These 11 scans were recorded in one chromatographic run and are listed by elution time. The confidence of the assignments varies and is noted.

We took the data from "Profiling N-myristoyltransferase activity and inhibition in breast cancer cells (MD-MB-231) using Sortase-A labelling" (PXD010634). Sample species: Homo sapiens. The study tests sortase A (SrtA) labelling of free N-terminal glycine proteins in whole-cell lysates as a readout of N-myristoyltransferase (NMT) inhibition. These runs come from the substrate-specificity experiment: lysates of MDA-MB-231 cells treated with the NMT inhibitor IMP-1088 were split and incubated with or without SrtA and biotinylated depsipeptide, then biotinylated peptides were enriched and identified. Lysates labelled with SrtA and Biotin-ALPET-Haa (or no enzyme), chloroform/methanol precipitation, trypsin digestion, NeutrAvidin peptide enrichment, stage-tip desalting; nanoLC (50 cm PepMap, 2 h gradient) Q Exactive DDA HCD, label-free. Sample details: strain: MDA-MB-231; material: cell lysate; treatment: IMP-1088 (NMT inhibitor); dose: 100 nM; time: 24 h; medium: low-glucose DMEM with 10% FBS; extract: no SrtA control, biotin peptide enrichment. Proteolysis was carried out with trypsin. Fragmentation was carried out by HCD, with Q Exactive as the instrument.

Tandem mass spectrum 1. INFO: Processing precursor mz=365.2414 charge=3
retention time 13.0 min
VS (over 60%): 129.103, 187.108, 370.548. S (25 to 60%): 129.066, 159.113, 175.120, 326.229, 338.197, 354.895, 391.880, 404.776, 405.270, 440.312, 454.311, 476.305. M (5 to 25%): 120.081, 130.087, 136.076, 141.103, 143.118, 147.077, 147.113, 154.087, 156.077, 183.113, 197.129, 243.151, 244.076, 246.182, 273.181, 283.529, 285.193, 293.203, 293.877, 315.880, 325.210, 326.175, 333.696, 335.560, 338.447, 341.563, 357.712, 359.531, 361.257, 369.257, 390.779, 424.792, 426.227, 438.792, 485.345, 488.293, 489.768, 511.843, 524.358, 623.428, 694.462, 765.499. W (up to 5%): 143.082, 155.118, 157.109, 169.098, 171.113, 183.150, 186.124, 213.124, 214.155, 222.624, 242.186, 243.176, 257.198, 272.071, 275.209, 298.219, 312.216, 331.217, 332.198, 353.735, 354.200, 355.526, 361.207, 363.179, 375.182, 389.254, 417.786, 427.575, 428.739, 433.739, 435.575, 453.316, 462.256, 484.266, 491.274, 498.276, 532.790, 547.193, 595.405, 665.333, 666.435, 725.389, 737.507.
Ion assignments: no assignments
Suggested sequence: unidentified

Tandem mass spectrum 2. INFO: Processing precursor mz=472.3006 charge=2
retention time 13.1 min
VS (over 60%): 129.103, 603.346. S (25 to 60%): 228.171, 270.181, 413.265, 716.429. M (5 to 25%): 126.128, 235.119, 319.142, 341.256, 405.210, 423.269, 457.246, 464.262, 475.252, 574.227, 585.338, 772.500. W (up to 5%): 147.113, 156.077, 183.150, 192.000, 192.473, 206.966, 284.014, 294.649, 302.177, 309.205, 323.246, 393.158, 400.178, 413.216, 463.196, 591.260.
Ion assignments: 129.103: y1-H2O+, 147.113: y1+, 228.171: b2+, 302.177: y6++, 323.246: b3-H2O+, 341.256: b3+, 585.338: y6-H2O+, 603.346: y6+, 716.429: y7+
Suggested sequence: VKLPSGSKK
Match confidence: uncertain, 60%

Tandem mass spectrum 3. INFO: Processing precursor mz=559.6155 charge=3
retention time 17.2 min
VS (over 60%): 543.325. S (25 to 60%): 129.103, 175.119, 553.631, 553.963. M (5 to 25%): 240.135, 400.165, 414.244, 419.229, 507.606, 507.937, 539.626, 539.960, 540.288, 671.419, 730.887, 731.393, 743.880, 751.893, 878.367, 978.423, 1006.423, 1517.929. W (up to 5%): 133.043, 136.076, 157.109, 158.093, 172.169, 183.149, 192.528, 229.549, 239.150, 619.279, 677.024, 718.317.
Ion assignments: 133.043: immonium C(cam), 157.109: y1-H2O+, 158.093: y1-NH3+, 175.119: y1+, 414.244: b4+, 543.325: y5+, 671.419: y6+, 718.317: b7+, 878.367: b8+, 978.423: a9+, 1006.423: b9+
Suggested sequence: RGSLC[Carbamidomethyl]SGC[Carbamidomethyl]QKPITGR
Match confidence: probable, 90%

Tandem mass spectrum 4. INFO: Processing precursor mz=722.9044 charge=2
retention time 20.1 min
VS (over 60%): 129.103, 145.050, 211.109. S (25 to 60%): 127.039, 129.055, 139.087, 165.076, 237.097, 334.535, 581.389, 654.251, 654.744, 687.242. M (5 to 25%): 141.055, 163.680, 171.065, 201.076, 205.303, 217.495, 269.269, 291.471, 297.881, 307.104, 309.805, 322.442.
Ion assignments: no assignments
Suggested sequence: none found

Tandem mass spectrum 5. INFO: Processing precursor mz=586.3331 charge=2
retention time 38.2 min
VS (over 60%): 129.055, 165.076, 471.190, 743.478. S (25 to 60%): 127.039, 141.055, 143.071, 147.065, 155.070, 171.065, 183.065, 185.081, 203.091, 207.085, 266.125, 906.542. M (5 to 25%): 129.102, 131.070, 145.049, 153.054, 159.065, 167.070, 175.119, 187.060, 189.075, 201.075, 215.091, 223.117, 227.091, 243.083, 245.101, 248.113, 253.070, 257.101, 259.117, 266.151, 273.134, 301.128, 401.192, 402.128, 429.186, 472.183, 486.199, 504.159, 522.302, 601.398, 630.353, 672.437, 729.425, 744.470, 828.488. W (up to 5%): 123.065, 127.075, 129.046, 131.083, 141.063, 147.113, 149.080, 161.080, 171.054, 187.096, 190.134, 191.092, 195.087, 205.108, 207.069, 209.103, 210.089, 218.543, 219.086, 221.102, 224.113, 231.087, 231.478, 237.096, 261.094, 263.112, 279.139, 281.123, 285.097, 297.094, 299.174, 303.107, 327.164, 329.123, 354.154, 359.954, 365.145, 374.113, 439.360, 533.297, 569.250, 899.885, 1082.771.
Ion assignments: 175.119: y1+, 248.113: b3-H2O+, 266.125: b3+, 401.192: a4+, 429.186: b4+, 522.302: y9++, 601.398: y5+, 672.437: y6+, 743.478: y7+, 906.542: y8+
Suggested sequence: AGHYAASIIIR
Match confidence: secure, 99%

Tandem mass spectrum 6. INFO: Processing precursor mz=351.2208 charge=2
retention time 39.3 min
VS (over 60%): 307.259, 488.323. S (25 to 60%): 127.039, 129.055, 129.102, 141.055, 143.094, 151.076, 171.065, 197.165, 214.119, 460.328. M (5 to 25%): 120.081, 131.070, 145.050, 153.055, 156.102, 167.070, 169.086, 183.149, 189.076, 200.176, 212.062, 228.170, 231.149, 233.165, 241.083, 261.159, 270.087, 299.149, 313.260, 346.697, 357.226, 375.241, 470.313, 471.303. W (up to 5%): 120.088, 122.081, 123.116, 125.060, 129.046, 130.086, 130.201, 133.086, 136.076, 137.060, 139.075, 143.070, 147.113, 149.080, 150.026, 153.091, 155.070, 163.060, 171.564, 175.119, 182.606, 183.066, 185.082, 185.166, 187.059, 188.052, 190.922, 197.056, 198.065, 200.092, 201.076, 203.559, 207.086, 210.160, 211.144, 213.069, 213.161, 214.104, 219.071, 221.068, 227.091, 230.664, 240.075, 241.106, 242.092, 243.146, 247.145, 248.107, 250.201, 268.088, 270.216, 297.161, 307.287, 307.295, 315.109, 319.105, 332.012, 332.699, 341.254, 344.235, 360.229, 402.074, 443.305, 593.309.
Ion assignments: 175.119: y1+, 214.119: b3+, 357.226: y3-H2O+, 375.241: y3+, 470.313: y4-H2O+, 488.323: y4+
Suggested sequence: AAAILSR
Match confidence: outside chance, 15%
Competing matches: AAALISR, outside chance, 15%

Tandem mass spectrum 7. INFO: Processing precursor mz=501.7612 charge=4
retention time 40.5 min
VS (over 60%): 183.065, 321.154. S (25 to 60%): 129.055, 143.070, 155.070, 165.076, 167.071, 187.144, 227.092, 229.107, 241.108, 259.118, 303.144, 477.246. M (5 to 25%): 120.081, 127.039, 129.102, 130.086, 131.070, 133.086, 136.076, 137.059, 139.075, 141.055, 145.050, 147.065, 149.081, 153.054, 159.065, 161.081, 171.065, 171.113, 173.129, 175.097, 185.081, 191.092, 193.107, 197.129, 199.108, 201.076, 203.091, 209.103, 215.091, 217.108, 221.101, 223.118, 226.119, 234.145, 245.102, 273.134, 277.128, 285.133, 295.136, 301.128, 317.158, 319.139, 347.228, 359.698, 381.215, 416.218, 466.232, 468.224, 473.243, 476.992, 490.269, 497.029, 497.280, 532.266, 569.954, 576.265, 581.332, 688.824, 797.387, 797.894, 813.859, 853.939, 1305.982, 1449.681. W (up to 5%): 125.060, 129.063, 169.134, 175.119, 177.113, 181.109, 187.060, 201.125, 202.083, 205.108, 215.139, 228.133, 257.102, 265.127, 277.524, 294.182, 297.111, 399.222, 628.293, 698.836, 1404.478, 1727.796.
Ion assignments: 129.102: y1-H2O+, 130.086: y1-NH3+, 136.076: immonium Y, 169.134: a2+, 197.129: b2+, 234.145: y2+, 347.228: y3+, 359.698: y6++, 468.224: y8++, 476.992: y17++++, 576.265: y10++, 581.332: y5+, 688.824: y12-NH3++, 797.387: y14++, 853.939: y15++
Suggested sequence: VPTISINKTDGC[Carbamidomethyl]HAYLSK
Match confidence: probable, 90%

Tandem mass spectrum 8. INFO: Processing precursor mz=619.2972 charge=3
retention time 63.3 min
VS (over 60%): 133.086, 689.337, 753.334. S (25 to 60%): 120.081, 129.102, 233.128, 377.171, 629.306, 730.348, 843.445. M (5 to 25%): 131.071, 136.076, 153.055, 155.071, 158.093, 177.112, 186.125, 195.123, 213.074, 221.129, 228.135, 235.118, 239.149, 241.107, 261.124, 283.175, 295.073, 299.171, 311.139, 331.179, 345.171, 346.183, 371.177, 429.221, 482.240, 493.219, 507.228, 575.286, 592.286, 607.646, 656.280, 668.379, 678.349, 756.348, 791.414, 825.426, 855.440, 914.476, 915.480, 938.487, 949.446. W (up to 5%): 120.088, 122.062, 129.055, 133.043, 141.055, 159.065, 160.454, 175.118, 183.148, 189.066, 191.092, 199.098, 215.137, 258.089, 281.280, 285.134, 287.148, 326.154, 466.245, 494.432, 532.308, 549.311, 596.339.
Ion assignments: 120.081: immonium F, 136.076: immonium Y, 158.093: y1-NH3+, 175.118: y1+, 186.125: b2+, 331.179: b3-H2O+, 345.171: y6-CH4SO++, 346.183: y3+, 377.171: y6++, 429.221: y4-CH4SO+, 493.219: y4+, 507.228: y8++, 592.286: y5-CH4SO+, 656.280: y5+, 689.337: y6-CH4SO+, 753.334: y6+, 825.426: b7-H2O+, 843.445: b7+, 949.446: y8-CH4SO+
Suggested sequence: GKYFVTFPYPYM[Oxidation]NGR
Match confidence: secure, 99%

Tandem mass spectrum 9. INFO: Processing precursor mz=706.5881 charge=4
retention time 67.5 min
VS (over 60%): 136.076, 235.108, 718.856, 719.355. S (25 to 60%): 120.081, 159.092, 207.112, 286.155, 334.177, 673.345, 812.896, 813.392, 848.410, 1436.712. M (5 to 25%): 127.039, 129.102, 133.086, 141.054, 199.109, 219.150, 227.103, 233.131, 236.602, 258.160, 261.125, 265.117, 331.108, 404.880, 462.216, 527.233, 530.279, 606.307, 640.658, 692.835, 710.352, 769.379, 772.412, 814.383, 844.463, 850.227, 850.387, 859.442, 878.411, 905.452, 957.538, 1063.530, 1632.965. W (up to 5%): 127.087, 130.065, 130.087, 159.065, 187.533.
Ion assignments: 120.081: immonium F, 129.102: y1-H2O+, 130.087: y1-NH3+, 136.076: immonium Y, 159.092: immonium W, 199.109: internal TP, 207.112: a2+, 227.103: internal PE, 233.131: internal M[Oxidation]L-CO, 235.108: b2+, 258.160: internal VW-CO, 261.125: internal M[Oxidation]L, 286.155: internal VW, 334.177: b3+, 673.345: y5+, 718.856: y11++, 719.355: y11++ M+1, 769.379: y12++, 772.412: y6+, 812.896: y13++, 813.392: y13++ M+1, 848.410: y14++, 850.387: b8-H2O+, 1063.530: y8+, 1436.712: y11+
Suggested sequence: YAVWFGGSM[Oxidation]LASTPEFYQVC[Carbamidomethyl]HTKK
Match confidence: probable, 90%

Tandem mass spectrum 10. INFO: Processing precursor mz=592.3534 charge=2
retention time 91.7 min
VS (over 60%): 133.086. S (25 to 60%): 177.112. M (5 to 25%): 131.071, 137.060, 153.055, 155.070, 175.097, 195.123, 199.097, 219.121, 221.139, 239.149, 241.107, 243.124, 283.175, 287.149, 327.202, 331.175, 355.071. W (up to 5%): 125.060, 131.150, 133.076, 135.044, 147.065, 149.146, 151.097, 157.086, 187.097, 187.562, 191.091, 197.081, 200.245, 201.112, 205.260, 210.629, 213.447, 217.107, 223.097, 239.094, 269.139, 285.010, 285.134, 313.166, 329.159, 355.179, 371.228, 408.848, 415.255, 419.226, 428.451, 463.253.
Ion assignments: no assignments
Suggested sequence: no peptide assigned

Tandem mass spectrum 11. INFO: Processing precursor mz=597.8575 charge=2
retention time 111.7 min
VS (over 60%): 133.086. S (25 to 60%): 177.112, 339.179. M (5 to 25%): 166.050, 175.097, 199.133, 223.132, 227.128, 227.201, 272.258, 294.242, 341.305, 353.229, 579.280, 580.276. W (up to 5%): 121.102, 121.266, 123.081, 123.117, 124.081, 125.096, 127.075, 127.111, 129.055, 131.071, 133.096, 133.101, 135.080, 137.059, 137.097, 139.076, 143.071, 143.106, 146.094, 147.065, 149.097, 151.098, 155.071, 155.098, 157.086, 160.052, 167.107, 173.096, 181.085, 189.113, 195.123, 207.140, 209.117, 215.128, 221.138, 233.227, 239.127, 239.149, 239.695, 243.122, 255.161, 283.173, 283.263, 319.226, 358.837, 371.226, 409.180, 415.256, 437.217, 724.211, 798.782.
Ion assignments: no assignments
Suggested sequence: no peptide assigned